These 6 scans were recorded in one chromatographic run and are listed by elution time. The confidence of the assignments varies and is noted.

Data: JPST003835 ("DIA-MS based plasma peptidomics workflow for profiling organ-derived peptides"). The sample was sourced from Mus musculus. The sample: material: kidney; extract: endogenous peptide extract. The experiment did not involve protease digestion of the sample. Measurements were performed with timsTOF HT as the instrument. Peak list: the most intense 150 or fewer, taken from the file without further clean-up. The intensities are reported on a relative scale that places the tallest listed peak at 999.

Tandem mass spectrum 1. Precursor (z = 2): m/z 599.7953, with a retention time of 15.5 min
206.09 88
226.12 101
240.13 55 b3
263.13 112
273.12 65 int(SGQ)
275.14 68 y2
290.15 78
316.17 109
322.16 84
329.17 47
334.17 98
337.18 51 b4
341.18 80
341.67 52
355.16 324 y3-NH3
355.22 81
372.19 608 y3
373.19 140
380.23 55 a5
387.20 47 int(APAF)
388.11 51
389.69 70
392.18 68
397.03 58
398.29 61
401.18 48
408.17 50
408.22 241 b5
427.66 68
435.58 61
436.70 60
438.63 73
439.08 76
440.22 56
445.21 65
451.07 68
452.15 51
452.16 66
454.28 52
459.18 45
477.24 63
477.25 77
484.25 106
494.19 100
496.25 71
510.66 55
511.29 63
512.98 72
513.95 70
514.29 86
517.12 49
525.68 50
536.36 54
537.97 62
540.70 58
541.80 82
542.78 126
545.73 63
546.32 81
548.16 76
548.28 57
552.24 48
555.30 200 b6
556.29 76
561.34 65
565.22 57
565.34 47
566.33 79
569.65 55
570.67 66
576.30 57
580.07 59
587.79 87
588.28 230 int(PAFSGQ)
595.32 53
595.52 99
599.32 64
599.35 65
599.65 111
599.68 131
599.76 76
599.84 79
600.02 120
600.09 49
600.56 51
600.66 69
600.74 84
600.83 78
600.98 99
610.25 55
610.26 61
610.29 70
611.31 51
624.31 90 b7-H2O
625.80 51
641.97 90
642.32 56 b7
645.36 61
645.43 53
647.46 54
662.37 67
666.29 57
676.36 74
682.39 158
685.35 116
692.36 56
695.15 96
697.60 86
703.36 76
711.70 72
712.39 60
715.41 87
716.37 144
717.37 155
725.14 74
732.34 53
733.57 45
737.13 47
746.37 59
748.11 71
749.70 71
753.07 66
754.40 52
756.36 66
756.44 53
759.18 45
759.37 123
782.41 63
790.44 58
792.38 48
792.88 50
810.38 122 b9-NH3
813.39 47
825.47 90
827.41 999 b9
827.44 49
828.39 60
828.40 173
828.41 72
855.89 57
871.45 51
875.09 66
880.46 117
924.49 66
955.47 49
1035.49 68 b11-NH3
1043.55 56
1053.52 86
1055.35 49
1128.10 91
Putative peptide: APAPAFSGQPQQ
Conf.: very strong

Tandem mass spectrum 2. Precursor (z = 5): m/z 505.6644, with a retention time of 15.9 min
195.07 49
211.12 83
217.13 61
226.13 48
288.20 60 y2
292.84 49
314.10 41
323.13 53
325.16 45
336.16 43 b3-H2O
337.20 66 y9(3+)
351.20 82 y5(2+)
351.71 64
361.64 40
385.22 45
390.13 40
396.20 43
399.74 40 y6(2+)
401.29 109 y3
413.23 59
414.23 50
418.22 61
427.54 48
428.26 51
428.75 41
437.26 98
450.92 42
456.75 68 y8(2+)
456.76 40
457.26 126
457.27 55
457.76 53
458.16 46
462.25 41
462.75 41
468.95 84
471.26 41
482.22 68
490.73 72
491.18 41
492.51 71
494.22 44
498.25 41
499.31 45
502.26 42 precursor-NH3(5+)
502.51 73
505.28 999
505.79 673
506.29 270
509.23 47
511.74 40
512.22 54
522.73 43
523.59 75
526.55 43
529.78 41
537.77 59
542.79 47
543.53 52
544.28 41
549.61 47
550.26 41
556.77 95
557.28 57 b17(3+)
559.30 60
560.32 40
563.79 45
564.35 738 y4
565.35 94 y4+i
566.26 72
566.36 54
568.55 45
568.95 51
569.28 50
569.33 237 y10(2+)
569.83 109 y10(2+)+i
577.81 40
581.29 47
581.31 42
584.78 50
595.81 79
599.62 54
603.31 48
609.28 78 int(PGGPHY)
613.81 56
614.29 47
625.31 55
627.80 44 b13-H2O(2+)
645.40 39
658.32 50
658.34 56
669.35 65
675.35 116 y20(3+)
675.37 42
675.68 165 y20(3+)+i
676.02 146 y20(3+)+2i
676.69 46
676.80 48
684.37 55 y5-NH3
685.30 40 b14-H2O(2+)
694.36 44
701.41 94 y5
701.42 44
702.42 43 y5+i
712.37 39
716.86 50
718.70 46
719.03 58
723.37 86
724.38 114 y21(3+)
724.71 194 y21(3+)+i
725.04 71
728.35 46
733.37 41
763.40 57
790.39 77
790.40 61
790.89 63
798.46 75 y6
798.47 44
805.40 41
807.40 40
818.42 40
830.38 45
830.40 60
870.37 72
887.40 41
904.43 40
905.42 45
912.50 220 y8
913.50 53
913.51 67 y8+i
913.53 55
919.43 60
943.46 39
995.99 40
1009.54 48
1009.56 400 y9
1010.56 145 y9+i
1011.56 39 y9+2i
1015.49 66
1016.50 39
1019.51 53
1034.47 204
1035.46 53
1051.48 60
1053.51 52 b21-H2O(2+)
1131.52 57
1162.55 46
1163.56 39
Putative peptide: QQPFGGARASGTNDKPGGPHYILR
Conf.: strong

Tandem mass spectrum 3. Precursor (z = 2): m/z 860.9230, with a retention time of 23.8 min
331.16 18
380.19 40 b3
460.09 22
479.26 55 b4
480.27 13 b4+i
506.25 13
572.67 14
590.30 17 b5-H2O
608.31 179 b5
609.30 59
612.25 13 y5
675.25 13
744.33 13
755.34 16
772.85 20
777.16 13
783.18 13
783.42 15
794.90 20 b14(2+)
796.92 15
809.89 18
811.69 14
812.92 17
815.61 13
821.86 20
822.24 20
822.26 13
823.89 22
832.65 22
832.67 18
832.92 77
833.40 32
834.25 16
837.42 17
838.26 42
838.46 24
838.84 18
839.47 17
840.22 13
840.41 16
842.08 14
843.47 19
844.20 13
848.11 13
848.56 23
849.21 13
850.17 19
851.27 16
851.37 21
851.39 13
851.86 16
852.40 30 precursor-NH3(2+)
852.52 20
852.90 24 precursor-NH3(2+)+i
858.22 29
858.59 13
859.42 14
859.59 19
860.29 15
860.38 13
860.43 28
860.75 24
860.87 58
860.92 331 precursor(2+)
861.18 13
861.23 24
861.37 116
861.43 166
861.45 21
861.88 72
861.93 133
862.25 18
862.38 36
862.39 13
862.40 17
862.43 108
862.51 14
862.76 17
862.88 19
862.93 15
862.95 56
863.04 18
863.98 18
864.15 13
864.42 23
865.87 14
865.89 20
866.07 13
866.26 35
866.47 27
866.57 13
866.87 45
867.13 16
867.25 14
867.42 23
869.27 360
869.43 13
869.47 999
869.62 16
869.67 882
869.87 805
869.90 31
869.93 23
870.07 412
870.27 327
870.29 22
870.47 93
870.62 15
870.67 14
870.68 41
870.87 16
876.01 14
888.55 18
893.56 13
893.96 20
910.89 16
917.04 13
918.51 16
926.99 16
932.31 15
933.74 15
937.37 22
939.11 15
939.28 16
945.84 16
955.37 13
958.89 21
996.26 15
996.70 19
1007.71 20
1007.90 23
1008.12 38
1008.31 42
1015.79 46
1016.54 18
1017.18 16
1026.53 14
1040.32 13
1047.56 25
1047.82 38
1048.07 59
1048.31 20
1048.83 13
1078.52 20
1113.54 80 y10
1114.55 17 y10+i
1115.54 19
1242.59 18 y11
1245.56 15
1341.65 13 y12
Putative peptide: [Acetyl]-SHLVEPPPPLHNNNN
Conf.: strong

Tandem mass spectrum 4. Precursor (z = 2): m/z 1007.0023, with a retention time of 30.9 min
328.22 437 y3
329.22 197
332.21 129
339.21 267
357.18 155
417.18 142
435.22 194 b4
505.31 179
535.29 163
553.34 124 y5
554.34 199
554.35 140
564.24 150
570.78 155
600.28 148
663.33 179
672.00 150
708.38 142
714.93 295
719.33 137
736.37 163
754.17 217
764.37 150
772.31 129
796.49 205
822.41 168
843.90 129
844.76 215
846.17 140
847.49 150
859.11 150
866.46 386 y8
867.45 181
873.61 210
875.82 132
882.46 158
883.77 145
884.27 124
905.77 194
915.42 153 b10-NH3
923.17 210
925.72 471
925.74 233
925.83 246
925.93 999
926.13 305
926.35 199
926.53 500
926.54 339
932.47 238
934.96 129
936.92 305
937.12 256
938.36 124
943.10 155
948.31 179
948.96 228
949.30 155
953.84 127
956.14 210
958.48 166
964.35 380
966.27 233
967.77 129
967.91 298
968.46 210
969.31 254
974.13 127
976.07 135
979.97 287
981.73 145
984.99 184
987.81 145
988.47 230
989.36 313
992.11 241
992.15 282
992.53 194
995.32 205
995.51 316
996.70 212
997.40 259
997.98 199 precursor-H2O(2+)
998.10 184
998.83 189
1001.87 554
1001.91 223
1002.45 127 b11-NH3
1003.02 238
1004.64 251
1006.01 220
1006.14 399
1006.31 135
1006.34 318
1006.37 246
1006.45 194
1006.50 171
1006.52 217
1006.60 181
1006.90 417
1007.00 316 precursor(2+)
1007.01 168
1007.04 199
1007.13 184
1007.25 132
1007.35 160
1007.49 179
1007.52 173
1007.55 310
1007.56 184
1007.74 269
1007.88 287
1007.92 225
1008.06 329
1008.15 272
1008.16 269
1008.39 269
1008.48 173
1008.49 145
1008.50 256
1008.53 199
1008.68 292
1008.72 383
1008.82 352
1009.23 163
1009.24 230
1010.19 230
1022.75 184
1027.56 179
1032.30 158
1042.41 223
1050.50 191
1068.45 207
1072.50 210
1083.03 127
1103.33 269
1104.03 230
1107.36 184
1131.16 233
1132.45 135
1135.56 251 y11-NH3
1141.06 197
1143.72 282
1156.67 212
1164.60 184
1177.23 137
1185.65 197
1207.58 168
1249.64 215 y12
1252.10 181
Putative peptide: TVFSGSGQPASQPESPQPLV
Conf.: weak

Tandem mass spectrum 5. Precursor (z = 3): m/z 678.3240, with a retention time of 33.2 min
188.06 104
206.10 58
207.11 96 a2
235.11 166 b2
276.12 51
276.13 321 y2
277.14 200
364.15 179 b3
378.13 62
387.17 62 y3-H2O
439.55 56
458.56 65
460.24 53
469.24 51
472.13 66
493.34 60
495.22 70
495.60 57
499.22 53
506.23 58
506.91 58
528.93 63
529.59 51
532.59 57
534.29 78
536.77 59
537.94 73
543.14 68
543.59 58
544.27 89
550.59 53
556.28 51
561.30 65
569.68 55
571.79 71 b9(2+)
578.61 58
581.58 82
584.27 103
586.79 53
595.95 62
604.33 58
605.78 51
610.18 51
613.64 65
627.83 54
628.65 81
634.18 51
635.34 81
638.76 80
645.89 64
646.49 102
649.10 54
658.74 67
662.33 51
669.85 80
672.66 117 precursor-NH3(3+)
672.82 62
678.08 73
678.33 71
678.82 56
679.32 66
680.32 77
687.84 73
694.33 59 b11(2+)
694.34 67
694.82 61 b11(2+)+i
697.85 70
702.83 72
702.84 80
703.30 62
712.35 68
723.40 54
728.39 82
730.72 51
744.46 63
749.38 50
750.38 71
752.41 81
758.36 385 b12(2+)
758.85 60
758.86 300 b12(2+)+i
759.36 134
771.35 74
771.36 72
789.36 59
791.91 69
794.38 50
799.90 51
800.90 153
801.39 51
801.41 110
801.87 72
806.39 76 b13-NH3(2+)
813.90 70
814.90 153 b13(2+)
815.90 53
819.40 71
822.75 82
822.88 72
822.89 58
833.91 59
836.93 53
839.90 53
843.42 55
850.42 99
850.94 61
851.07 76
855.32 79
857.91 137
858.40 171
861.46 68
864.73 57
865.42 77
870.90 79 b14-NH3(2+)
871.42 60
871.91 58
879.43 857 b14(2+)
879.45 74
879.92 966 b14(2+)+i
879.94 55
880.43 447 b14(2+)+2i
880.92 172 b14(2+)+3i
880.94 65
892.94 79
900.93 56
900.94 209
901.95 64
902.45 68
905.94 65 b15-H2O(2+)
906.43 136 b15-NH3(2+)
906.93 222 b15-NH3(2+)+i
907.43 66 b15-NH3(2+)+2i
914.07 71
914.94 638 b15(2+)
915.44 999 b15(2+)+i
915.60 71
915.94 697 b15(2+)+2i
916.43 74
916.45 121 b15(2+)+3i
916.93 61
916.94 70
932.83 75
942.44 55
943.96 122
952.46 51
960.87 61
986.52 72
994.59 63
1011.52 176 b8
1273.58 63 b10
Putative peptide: AYEYSRKLMMNQLEAW
Conf.: very strong

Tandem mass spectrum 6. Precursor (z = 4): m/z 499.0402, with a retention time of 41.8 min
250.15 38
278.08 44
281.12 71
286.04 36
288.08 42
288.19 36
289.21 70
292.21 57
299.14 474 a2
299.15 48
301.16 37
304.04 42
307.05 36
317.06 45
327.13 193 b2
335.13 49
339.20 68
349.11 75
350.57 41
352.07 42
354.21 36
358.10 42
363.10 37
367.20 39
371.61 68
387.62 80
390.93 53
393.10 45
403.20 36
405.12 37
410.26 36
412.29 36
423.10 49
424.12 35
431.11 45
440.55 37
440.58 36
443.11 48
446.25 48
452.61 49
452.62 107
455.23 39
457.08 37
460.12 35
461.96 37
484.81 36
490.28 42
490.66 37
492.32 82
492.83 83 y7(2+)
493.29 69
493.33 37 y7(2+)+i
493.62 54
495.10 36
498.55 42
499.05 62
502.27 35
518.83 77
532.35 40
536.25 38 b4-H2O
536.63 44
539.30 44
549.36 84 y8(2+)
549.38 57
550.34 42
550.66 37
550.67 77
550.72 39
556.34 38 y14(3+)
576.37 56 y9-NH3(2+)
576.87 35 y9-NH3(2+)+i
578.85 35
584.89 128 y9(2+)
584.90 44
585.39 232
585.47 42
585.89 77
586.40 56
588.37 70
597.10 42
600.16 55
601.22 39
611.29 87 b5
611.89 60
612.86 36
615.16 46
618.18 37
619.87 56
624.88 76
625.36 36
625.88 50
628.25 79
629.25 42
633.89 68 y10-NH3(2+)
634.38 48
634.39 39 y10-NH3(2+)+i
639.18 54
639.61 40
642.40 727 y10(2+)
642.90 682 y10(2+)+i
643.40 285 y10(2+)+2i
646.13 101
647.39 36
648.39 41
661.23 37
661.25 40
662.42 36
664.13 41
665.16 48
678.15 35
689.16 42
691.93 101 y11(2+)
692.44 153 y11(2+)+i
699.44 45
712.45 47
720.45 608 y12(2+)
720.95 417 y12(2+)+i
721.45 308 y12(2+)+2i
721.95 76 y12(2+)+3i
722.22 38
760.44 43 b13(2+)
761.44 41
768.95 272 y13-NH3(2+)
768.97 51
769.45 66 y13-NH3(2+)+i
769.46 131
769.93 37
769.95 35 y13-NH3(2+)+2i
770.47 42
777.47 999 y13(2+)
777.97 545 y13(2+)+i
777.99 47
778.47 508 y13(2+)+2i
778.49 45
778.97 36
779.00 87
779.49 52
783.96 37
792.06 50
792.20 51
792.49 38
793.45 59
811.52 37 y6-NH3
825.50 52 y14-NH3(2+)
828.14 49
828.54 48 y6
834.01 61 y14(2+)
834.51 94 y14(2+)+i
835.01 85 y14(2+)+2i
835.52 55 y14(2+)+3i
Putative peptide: YYLNGVDALRLKLWLR
Conf.: very strong